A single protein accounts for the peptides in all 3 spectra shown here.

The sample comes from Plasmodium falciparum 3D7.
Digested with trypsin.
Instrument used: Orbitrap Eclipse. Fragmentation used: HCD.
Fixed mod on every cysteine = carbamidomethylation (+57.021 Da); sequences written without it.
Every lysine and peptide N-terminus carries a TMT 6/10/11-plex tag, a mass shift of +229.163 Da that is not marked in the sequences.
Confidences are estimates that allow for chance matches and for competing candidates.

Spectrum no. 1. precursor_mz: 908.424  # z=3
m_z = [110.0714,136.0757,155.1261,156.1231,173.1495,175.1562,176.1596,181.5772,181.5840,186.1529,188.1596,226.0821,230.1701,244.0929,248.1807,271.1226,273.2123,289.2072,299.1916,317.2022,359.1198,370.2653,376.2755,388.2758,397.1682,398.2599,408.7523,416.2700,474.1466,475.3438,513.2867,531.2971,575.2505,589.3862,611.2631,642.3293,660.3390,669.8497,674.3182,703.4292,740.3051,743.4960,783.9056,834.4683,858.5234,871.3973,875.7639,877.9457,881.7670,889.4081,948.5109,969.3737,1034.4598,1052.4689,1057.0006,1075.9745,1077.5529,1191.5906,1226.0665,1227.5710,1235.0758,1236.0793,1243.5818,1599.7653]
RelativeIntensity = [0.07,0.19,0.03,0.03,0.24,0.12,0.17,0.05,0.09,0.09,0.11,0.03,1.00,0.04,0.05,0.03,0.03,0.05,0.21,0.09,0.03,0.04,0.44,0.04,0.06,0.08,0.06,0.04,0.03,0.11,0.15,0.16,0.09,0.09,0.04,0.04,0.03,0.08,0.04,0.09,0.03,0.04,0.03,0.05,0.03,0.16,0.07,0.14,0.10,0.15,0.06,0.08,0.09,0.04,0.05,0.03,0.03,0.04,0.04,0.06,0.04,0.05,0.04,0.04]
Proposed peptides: {"S[+79.9663]VDENDYIMRNENMNNVK": 0.99}
Annotated peaks: 230.1701 cleaved tag, 376.2755 y1, 136.0757 imm Y, 871.3973 b6-H3PO4, 513.2867 b3-H3PO4, 877.9457 y12 2+, 475.3438 y2, 1034.4598 b7-H3PO4, 703.4292 y4, 589.3862 y3, 398.2599 b2-H3PO4, 969.3737 b6, 875.7639 precursor-H3PO4 3+, 397.1682 b1, 948.5109 y6, 834.4683 y5, 1057.0006 y15 2+, 1191.5906 y8, 611.2631 b3, 642.3293 b4-H3PO4, 1077.5529 y7, 474.1466 internal DEND, 359.1198 internal DEN, 1075.9745 b16-H3PO4 2+, 740.3051 b4

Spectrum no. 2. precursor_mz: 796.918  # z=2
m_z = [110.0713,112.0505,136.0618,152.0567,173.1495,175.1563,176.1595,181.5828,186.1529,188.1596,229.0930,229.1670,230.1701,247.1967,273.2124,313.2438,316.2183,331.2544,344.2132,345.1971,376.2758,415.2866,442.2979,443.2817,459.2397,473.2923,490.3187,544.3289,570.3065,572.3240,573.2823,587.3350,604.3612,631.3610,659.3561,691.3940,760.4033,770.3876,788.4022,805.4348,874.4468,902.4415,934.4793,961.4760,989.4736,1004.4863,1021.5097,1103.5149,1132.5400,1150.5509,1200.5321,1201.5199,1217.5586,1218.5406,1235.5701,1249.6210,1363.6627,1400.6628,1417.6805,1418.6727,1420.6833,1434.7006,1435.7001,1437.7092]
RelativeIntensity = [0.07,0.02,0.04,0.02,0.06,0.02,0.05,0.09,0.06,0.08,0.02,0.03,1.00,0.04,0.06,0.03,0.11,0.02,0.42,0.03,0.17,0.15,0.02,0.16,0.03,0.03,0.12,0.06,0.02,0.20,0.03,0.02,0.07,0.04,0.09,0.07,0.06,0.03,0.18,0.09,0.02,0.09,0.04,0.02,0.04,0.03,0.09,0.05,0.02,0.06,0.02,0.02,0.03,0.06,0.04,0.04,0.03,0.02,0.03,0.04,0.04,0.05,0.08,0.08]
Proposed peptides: {"NVESENSNNK": 0.99}
Annotated peaks: 230.1701 cleaved tag, 344.2132 b1, 572.3240 b3, 788.4022 b5, 376.2758 y1, 443.2817 b2, 415.2866 a2, 490.3187 y2, 316.2183 a1, 805.4348 y5, 1021.5097 y7, 902.4415 b6, 659.3561 b4, 691.3940 y4, 604.3612 y3, 544.3289 a3, 760.4033 a5, 1150.5509 y8, 1103.5149 b8, 934.4793 y6, 631.3610 a4, 1249.6210 y9, 989.4736 b7, 1217.5586 b9, 770.3876 b5-H2O, 473.2923 y2-NH3, 1004.4863 y7-NH3, 229.0930 internal NN, 587.3350 y3-NH3, 961.4760 a7, 874.4468 a6, 1200.5321 b9-NH3, 1132.5400 y8-H2O

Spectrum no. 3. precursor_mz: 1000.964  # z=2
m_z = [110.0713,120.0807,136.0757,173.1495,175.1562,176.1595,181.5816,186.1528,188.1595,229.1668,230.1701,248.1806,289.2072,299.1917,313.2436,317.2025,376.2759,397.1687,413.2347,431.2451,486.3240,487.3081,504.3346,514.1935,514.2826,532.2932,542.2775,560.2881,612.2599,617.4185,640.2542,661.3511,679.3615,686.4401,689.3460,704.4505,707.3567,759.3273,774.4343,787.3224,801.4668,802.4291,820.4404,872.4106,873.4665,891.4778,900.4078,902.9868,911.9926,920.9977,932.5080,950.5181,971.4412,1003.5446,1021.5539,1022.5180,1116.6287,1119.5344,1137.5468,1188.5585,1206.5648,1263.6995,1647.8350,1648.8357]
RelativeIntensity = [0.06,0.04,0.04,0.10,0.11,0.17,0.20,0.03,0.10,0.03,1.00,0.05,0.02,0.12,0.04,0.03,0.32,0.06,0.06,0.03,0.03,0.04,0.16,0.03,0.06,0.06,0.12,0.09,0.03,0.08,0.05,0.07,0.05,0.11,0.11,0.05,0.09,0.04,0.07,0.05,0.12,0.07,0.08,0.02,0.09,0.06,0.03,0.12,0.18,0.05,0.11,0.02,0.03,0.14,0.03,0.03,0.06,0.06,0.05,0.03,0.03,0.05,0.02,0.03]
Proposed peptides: {"S[+79.9663]NEFLAMDS[+79.9663]IQK": 0.99}
Annotated peaks: 230.1701 cleaved tag, 376.2759 y1, 504.3346 y2, 1003.5446 y7-H3PO4, 542.2775 b3-H3PO4, 801.4668 y5-H3PO4, 686.4401 y4-H3PO4, 689.3460 b4-H3PO4, 932.5080 y6-H3PO4, 873.4665 b6-H3PO4, 617.4185 y3, 802.4291 b5-H3PO4, 1116.6287 y8-H3PO4, 413.2347 b2-H3PO4, 1119.5344 b8-H3PO4, 397.1687 b1, 640.2542 b3, 787.3224 b4, 1263.6995 y9-H3PO4, 487.3081 y2-NH3, 120.0807 imm F, 759.3273 a4, 486.3240 y2-H2O, 612.2599 a3, 900.4078 b5, 971.4412 b6, 872.4106 a5

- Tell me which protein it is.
  Putative E3 ubiquitin-protein ligase protein PFF1365c (PFF1365c, C6KTB7).